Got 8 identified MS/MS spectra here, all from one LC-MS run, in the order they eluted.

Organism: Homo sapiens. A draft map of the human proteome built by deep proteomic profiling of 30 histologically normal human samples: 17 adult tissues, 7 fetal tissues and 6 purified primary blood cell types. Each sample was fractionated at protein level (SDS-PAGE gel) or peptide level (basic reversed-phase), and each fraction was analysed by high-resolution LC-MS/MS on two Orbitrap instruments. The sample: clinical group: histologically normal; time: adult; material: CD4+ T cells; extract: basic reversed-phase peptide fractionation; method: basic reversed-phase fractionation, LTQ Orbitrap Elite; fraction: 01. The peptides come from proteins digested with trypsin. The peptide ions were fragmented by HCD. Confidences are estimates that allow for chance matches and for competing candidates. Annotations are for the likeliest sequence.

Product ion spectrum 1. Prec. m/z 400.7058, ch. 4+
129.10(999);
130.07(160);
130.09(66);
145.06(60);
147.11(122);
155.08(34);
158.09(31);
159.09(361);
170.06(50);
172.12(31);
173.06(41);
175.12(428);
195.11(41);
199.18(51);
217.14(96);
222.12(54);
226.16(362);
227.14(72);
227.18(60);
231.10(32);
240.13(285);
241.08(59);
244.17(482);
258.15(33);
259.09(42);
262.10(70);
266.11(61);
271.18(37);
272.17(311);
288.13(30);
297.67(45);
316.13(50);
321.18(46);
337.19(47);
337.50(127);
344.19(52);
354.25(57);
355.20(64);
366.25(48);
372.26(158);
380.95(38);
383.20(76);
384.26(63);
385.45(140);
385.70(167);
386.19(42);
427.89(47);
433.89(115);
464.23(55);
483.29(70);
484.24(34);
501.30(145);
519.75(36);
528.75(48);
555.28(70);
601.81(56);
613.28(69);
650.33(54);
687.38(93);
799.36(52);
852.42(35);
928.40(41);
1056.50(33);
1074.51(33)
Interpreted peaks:
| m/z | ion |
|---|---|
| 147.11 | y1 |
| 244.17 | y2 |
| 372.26 | y3 |
| 501.30 | y4 |
| 687.38 | y5 |
| 344.19 | y5++ |
| 1074.51 | y8 |
| 601.81 | y9++ |
| 650.33 | y10++ |
| 433.89 | y10+++ |
| 173.06 | b1 |
| 129.10 | y1-H2O |
| 130.09 | y1-NH3 |
| 226.16 | y2-H2O |
| 227.14 | y2-NH3 |
| 354.25 | y3-H2O |
| 483.29 | y4-H2O |
| 464.23 | y7-H2O++ |
| 1056.50 | y8-H2O |
| 528.75 | y8-H2O++ |
| 145.06 | a1 |
| 337.19 | internal PKE-H2O |
| 355.20 | internal PKE |
| 484.24 | internal PKEE |
| 613.28 | internal PKEEE |
| 799.36 | internal PKEEEW |
| 159.09 | immonium W |
Match: (+43.01)-EKPKEEEWEKPK
Reliability: 99%
Elemental formula: C71H110N18O24 | Residues the ladder does not order: none

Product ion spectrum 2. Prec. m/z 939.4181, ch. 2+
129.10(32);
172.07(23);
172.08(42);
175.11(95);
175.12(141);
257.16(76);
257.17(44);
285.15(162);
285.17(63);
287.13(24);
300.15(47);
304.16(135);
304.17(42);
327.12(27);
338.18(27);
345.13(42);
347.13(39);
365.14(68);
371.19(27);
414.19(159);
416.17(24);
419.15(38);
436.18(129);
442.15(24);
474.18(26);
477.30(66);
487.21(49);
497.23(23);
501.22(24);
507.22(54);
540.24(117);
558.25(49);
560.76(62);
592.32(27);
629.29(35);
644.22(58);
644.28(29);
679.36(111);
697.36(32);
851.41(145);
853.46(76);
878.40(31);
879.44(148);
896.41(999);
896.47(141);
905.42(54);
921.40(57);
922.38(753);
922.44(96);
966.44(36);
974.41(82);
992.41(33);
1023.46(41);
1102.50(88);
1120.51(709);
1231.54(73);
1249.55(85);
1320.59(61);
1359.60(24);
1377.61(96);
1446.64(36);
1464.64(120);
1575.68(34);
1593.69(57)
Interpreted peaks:
| m/z | ion |
|---|---|
| 477.30 | y4 |
| 679.36 | y6 |
| 851.41 | y8 |
| 966.44 | y9 |
| 1023.46 | y10 |
| 1120.51 | y11 |
| 560.76 | y11++ |
| 1249.55 | y12 |
| 1320.59 | y13 |
| 1377.61 | y14 |
| 1464.64 | y15 |
| 1593.69 | y16 |
| 558.25 | b6 |
| 629.29 | b7 |
| 129.10 | y1-H2O |
| 1102.50 | y11-H2O |
| 1231.54 | y12-H2O |
| 1359.60 | y14-H2O |
| 1446.64 | y15-H2O |
| 1575.68 | y16-H2O |
| 540.24 | b6-H2O |
Match: (+43.01)-AGLESGAEPGDGDSDTTKK
Reliability: 99%
Elemental formula: C74H120N22O35 | Residues the ladder does not order: A1-L3, G12-D13, S14-D15, T16-K19

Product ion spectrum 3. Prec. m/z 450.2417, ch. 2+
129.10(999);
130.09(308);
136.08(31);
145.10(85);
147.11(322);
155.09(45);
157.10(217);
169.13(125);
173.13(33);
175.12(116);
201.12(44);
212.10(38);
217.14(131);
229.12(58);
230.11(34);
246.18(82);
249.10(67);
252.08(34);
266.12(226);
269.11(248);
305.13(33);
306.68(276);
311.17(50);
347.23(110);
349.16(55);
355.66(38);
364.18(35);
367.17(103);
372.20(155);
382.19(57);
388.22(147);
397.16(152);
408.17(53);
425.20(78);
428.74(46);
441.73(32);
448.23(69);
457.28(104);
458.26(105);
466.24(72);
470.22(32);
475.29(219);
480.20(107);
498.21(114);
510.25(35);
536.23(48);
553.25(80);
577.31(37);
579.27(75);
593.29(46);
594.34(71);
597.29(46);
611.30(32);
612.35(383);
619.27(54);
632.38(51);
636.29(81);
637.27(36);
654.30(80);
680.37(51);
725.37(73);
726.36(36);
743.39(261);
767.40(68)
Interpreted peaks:
| m/z | ion |
|---|---|
| 147.11 | y1 |
| 246.18 | y2 |
| 347.23 | y3 |
| 475.29 | y4 |
| 612.35 | y5 |
| 306.68 | y5++ |
| 743.39 | y6 |
| 372.20 | y6++ |
| 157.10 | b1 |
| 425.20 | b3 |
| 553.25 | b4 |
| 654.30 | b5 |
| 130.09 | y1-NH3 |
| 457.28 | y4-H2O |
| 458.26 | y4-NH3 |
| 594.34 | y5-H2O |
| 726.36 | y6-NH3 |
| 536.23 | b4-NH3 |
| 636.29 | b5-H2O |
| 637.27 | b5-NH3 |
| 129.10 | a1 |
| 441.73 | p-NH3++ |
| 173.13 | internal TV-CO |
| 201.12 | internal TV |
| 212.10 | internal QT-H2O |
| 230.11 | internal QT |
| 266.12 | internal HQ |
| 269.11 | internal MH |
| 349.16 | internal HQT-H2O |
| 367.17 | internal HQT |
| 397.16 | internal MHQ |
| 466.24 | internal HQTV |
| 498.21 | internal MHQT |
Match: (+43.01)-IMHQTVK
Reliability: 99%
Elemental formula: C38H66N12O11S | Residues the ladder does not order: none

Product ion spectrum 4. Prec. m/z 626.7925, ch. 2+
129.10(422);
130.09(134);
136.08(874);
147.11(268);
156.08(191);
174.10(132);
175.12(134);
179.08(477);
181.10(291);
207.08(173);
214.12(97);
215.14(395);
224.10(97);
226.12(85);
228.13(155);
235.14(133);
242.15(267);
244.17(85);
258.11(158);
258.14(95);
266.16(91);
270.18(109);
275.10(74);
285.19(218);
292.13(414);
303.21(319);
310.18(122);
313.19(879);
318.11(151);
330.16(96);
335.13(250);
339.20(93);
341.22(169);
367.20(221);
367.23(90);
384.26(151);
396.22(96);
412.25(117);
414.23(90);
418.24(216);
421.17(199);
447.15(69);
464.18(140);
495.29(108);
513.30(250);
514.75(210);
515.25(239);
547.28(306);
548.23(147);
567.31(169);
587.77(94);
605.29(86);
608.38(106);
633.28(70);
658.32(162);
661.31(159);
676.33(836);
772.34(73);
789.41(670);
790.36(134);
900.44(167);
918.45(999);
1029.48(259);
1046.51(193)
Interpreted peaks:
| m/z | ion |
|---|---|
| 147.11 | y1 |
| 303.21 | y2 |
| 418.24 | y3 |
| 547.28 | y4 |
| 676.33 | y5 |
| 789.41 | y6 |
| 918.45 | y7 |
| 1046.51 | y8 |
| 207.08 | b1 |
| 335.13 | b2 |
| 464.18 | b3 |
| 129.10 | y1-H2O |
| 130.09 | y1-NH3 |
| 658.32 | y5-H2O |
| 330.16 | y5-NH3++ |
| 900.44 | y7-H2O |
| 1029.48 | y8-NH3 |
| 514.75 | y8-H2O++ |
| 515.25 | y8-NH3++ |
| 318.11 | b2-NH3 |
| 447.15 | b3-NH3 |
| 179.08 | a1 |
| 258.11 | internal QE |
| 136.08 | immonium Y |
Match: (+43.01)-YQEIEEDRK
Reliability: 99%
Elemental formula: C52H81N15O21 | Residues the ladder does not order: none

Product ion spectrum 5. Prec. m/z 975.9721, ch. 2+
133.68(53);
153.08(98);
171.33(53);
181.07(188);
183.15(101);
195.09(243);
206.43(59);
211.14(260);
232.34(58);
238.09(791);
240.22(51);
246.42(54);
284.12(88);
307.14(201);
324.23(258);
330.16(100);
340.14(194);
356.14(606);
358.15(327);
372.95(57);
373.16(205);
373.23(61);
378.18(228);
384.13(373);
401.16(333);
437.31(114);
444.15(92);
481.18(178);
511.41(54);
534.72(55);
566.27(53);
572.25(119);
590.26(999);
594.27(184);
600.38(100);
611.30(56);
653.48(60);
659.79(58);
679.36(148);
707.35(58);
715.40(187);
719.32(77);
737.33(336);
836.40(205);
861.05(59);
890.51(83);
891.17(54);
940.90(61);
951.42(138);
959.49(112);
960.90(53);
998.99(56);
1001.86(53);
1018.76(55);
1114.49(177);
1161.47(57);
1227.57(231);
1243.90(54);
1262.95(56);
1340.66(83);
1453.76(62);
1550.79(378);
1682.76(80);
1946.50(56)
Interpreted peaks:
| m/z | ion |
|---|---|
| 307.14 | y2 |
| 378.18 | y3 |
| 590.26 | y5 |
| 737.33 | y6 |
| 836.40 | y7 |
| 951.42 | y8 |
| 1114.49 | y9 |
| 1227.57 | y10 |
| 1340.66 | y11 |
| 1550.79 | y13 |
| 181.07 | b1 |
| 238.09 | b2 |
| 401.16 | b3 |
| 611.30 | b5 |
| 572.25 | y5-H2O |
| 719.32 | y6-H2O |
| 153.08 | a1 |
| 373.16 | a3 |
| 183.15 | internal PL-CO |
| 211.14 | internal PL |
| 284.12 | internal PDA |
| 324.23 | internal PLI |
| 437.31 | internal PLII |
| 444.15 | internal PDAC(+57.02) |
| 600.38 | internal PLIIY |
| 715.40 | internal PLIIYD |
Match: (+43.01)-HGYPLIIYDVFPDAC(+57.02)K
Reliability: 99%
Elemental formula: C91H131N21O25S | Residues the ladder does not order: P4-L5, P12-D13, C15-K16

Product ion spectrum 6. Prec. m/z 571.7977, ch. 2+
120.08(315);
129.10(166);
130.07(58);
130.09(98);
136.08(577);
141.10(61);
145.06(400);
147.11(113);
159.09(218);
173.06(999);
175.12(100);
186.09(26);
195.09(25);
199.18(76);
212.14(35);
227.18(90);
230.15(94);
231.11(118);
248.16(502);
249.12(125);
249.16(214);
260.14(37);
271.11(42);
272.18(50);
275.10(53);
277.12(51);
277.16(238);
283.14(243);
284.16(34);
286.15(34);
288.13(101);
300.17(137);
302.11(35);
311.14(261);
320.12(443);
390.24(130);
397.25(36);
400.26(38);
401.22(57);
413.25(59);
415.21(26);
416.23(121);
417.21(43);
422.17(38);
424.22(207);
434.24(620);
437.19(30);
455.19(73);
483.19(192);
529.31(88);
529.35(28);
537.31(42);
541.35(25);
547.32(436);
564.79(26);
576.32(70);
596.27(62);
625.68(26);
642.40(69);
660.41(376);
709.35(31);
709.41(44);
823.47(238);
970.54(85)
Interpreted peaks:
| m/z | ion |
|---|---|
| 147.11 | y1 |
| 248.16 | y2 |
| 434.24 | y3 |
| 547.32 | y4 |
| 660.41 | y5 |
| 823.47 | y6 |
| 970.54 | y7 |
| 173.06 | b1 |
| 320.12 | b2 |
| 483.19 | b3 |
| 596.27 | b4 |
| 709.35 | b5 |
| 129.10 | y1-H2O |
| 130.09 | y1-NH3 |
| 230.15 | y2-H2O |
| 416.23 | y3-H2O |
| 417.21 | y3-NH3 |
| 529.31 | y4-H2O |
| 642.40 | y5-H2O |
| 302.11 | b2-H2O |
| 145.06 | a1 |
| 455.19 | a3 |
| 199.18 | internal IL-CO |
| 227.18 | internal IL |
| 249.16 | internal YI-CO |
| 260.14 | internal WT-CO |
| 272.18 | internal LW-CO |
| 277.16 | internal YI |
| 283.14 | internal FY-CO |
| 288.13 | internal WT |
| 300.17 | internal LW |
| 311.14 | internal FY |
| 390.24 | internal YIL |
| 401.22 | internal LWT |
| 413.25 | internal ILW |
| 424.22 | internal FYI |
| 537.31 | internal FYIL |
| 576.32 | internal YILW |
| 120.08 | immonium F |
| 136.08 | immonium Y |
| 159.09 | immonium W |
Match: (+43.01)-EFYILWTK
Reliability: 99%
Elemental formula: C57H79N11O14 | Residues the ladder does not order: none

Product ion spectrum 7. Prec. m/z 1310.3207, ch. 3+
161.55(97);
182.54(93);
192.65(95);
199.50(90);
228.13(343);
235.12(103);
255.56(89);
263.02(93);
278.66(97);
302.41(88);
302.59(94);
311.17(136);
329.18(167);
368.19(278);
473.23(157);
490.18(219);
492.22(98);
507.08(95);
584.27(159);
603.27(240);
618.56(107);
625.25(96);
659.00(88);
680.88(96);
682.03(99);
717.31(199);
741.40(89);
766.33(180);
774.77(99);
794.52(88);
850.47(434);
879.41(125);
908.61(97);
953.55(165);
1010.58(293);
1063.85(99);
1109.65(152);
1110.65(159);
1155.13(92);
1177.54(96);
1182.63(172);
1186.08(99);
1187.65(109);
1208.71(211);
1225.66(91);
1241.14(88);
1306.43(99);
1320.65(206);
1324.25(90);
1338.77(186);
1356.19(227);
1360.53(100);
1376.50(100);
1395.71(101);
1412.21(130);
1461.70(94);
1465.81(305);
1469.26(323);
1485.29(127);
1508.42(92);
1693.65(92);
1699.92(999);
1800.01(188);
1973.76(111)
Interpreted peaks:
| m/z | ion |
|---|---|
| 741.40 | y6 |
| 953.55 | y8 |
| 1010.58 | y9 |
| 1109.65 | y10 |
| 1208.71 | y11 |
| 1465.81 | y13 |
| 1699.92 | y15 |
| 850.47 | y15++ |
| 1182.63 | y21++ |
| 1412.21 | y25++ |
| 228.13 | b2 |
| 329.18 | b3 |
| 473.23 | b5 |
| 717.31 | b7 |
| 311.17 | b3-H2O |
| 368.19 | b4-H2O |
| 584.27 | b6-H2O |
| 235.12 | internal PH |
| 492.22 | internal PHQE |
| 1110.65 | y10 isotope |
Match: (+43.01)-ALTGSEDYLLLAC(+57.02)DGFFDVVPHQEVVGLVQSHLTR
Reliability: 90%
Elemental formula: C175H270N46O55S | Residues the ladder does not order: A1-L2, G4-S5, E6-D7, Y8-L10, L11-D14, G15-V20, P21-H22, Q23-E24, L28-V29, Q30-R35

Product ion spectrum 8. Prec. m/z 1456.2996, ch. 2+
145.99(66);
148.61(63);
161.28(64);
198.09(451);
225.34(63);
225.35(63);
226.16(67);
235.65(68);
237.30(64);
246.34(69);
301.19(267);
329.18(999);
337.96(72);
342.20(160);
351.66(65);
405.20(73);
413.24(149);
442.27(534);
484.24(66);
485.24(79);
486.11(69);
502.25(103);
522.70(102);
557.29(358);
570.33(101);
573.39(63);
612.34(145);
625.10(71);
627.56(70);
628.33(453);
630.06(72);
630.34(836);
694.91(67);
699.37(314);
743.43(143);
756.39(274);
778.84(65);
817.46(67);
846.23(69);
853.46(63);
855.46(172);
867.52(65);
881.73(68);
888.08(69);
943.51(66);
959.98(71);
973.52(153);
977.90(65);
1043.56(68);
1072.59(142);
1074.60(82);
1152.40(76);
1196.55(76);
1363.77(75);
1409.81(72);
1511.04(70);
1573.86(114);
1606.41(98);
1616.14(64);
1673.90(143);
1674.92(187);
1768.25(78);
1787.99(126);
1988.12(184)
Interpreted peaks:
| m/z | ion |
|---|---|
| 405.20 | y3 |
| 630.34 | y5 |
| 743.43 | y6 |
| 973.52 | y8 |
| 1072.59 | y9 |
| 329.18 | b3 |
| 442.27 | b4 |
| 557.29 | b5 |
| 628.33 | b6 |
| 699.37 | b7 |
| 756.39 | b8 |
| 855.46 | b9 |
| 612.34 | y5-H2O |
| 198.09 | b2-H2O |
| 301.19 | a3 |
| 226.16 | internal PK |
| 342.20 | internal LLD |
| 413.24 | internal ALLD |
| 484.24 | internal PKEE |
Match: (+43.01)-TALLDAAGVASLLTTAEVVVTEIPKEEK
Reliability: 90%
Elemental formula: C128H219N31O45 | Residues the ladder does not order: T1-L3, A10-V19, T21-E22, P24-K25, E26-K28